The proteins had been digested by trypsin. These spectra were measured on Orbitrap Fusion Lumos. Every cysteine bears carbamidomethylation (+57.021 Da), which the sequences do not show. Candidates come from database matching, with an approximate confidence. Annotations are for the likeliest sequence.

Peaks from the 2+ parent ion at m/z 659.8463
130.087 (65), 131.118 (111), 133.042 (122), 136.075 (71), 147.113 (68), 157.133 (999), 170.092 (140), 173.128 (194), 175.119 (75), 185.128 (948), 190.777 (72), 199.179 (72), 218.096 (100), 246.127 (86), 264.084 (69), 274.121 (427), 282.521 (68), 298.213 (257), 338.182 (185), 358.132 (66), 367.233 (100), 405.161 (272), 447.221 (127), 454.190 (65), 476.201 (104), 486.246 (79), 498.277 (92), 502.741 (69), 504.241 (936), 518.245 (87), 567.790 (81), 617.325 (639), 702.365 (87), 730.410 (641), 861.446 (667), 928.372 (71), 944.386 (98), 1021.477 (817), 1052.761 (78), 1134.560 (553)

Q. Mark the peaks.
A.
y1	147.113
y4	447.221
y5	504.241
y6	617.325
y7	730.410
y8	861.446
y9	1021.477
y10	1134.560
y10++	567.790
b2	185.128
b3	298.213
b6	702.365
y1-NH3	130.087
a2	157.133
internal LC-CO	246.127
internal LC	274.121
internal GGNE	358.132
internal LCM	405.161
internal ILCM	518.245
immonium C(cam)	133.042

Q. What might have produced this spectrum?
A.
- AILCMLLGGNEK	0.99

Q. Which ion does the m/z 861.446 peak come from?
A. m/z 861.446 is y8: the last 8 residues (MLLGGNEK), charge 1+.

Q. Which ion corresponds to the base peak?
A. The peak at m/z 157.133 comes from a2, that is, the first 2 residues (AI), charge 1+, minus CO.